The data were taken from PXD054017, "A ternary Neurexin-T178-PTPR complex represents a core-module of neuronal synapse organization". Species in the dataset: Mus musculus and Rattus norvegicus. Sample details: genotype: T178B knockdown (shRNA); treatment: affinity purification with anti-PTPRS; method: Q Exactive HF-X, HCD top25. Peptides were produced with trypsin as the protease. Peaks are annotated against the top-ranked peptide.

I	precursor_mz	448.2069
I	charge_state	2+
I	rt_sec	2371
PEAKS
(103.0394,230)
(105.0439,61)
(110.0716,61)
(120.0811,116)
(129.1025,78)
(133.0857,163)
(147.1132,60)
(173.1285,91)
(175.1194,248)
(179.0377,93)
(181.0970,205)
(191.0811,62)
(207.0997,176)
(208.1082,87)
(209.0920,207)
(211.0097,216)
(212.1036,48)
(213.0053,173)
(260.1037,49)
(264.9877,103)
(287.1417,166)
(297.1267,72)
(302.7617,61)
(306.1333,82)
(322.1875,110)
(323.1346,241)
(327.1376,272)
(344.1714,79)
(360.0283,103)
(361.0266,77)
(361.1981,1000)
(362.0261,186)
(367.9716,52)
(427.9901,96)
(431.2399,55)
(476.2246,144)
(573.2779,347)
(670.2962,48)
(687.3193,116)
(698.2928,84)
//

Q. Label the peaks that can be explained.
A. 175.12 [y1], 361.20 [y2], 476.22 [y3], 573.28 [y4], 287.14 [y4++], 687.32 [y5], 209.09 [b2], 323.13 [b3], 344.17 [y2-NH3], 670.30 [y5-NH3], 191.08 [b2-H2O], 181.10 [a2], 212.10 [int. PN]

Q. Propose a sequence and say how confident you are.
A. [Gln->pyro-Glu]-QPNPDWR (confidence 99%)

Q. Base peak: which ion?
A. Ion: y2. m/z: 361.1981. Corresponds to the last 2 residues (WR), charge 1+.

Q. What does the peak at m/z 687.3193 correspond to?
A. Peak at m/z 687.3193, assigned y5: the last 5 residues (NPDWR), charge 1+.